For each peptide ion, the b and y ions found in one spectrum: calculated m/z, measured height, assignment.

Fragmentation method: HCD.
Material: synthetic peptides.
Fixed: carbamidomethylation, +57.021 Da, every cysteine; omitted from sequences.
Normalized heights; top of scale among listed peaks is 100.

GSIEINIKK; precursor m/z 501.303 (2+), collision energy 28
145.061 10 b2
147.113 16 y1
258.145 7 b3
275.208 15 y2
372.734 3 y6²⁺
387.187 12 b4
388.292 4 y3
429.276 45 y7²⁺
472.792 16 y8²⁺
500.271 3 b5
502.335 23 y4
614.314 3 b6
615.419 52 y5
744.461 100 y6
857.545 23 y7

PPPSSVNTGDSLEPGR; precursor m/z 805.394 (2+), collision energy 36
175.119 6 y1
195.113 9 b2
329.193 47 y3
379.198 2 b4
458.236 4 y4
571.320 3 y5
658.352 37 y6
708.342 16 y14²⁺
756.868 100 y15²⁺
773.379 3 y7
830.400 16 y8
931.448 15 y9
952.437 3 b10
1045.491 28 y10
1144.559 8 y11
1231.591 11 y12
1318.623 14 y13
1415.676 35 y14
1512.729 4 y15

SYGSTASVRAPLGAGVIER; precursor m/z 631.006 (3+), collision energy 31
175.119 7 y1
251.103 14 b2
308.124 6 b3
417.246 2 y3
456.269 1 y9²⁺
569.838 4 y11²⁺
573.336 4 y5
619.372 4 y12²⁺
644.373 1 y6
662.888 15 y13²⁺
698.407 21 y14²⁺
701.394 6 y7
748.931 20 y15²⁺
792.447 17 y16²⁺
814.478 2 y8
820.958 100 y17²⁺
902.489 2 y18²⁺
911.531 4 y9
982.568 3 y10

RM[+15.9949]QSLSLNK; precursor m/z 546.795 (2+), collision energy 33
147.113 66 y1
260.121 8 b4²⁺
261.156 100 y2
304.144 3 b2
316.663 2 b5²⁺
360.179 16 b6²⁺
374.240 17 y3
432.202 6 b3
461.272 16 y4
519.234 20 b4
574.356 3 y5
632.318 31 b5
661.388 2 y6
719.350 68 b6
789.446 2 y7
832.435 48 b7
946.477 18 b8

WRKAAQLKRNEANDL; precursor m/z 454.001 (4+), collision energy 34
132.102 38 y1
247.129 11 y2
271.664 3 b4²⁺
307.182 4 b5²⁺
343.188 4 b2
371.211 4 b6²⁺
418.251 5 b10³⁺
427.753 5 b7²⁺
461.265 25 b11³⁺
484.944 45 b12³⁺
491.801 3 b8²⁺
522.959 51 b13³⁺
542.320 5 b4
561.301 100 b14³⁺
569.851 3 b9²⁺
613.357 9 b5
626.873 5 b10²⁺
691.394 14 b11²⁺
726.913 18 b12²⁺
741.415 11 b6
783.934 12 b13²⁺
854.500 3 b7

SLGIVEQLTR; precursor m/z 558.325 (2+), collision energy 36
175.119 14 y1
201.123 37 b2
258.145 44 b3
276.167 7 y2
371.229 4 b4
389.251 6 y3
517.309 23 y4
646.352 43 y5
727.398 2 b7
745.420 100 y6
858.504 10 y7
915.526 95 y8

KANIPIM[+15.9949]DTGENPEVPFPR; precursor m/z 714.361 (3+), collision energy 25
175.119 3 y1
258.650 9 y4²⁺
272.172 7 y2
308.184 2 y5²⁺
419.240 2 y3
421.232 56 y7²⁺
427.266 50 b4
478.253 13 y8²⁺
500.760 3 b9²⁺
516.293 100 y4
593.792 8 b11²⁺
615.361 27 y5
621.809 3 y11²⁺
637.403 7 b6
650.814 15 b12²⁺
699.340 6 b13²⁺
744.404 12 y6
763.861 8 b14²⁺
813.396 10 b15²⁺
841.457 79 y7
857.909 16 y15²⁺
899.466 4 b8
955.500 14 y8
1000.513 6 b9
1057.535 4 b10
1141.564 4 y10
1186.577 20 b11
1300.620 27 b12

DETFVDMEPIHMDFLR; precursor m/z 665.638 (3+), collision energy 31
175.119 8 y1
245.077 54 b2
346.124 19 b3
409.703 27 y6²⁺
435.271 16 y3
514.771 59 y8²⁺
550.298 5 y4
644.812 18 y10²⁺
681.339 24 y5
702.326 55 y11²⁺
751.860 38 y12²⁺
818.398 37 y6
825.394 21 y13²⁺
875.918 7 y14²⁺
931.482 8 y7
1028.535 100 y8

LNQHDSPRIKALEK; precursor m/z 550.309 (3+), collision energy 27
147.113 20 y1
228.134 40 b2
521.324 80 y9²⁺
578.838 40 y10²⁺
608.279 20 b5
647.367 100 y11²⁺
711.397 80 y12²⁺
751.907 40 b13²⁺
768.418 40 y13²⁺

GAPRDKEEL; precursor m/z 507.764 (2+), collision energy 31
129.066 32 b2
132.102 27 y1
261.145 8 y2
377.696 43 b7²⁺
382.220 8 b4
395.209 6 y6²⁺
442.217 100 b8²⁺
443.735 76 y7²⁺
479.254 8 y8²⁺
497.247 15 b5
625.342 66 b6
754.384 77 b7
789.410 7 y6
883.427 23 b8
886.463 57 y7